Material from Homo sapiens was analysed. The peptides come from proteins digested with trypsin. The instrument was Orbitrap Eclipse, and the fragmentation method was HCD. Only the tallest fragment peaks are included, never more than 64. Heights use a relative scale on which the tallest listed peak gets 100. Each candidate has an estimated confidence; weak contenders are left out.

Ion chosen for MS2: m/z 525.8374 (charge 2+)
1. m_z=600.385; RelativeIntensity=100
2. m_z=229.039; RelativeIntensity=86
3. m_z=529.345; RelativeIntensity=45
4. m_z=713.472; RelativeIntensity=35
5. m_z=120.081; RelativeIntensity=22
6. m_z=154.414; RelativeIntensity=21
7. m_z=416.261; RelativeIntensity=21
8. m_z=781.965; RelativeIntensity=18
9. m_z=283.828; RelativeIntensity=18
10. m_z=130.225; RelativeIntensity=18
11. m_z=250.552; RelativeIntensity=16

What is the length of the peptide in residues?
9 residues in total.

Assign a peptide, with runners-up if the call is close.
[Gln->pyro-Glu]-QLLLALLQR
Estimated confidence: very strong, 99%

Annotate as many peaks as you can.
416.261 = y3+, 529.345 = y4+, 600.385 = y5+, 713.472 = y6+

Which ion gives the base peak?
m/z 600.385 is y5+: the last 5 residues (ALLQR), charge 1+.

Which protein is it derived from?
Serine/threonine-protein kinase ULK1 (ULK1, O75385), residues 253 to 261.

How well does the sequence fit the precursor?
m/z calculated: 525.8371. Resulting error: +0.5 ppm.

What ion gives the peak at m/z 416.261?
m/z 416.261 corresponds to y3+, i.e. the last 3 residues (LQR), charge 1+.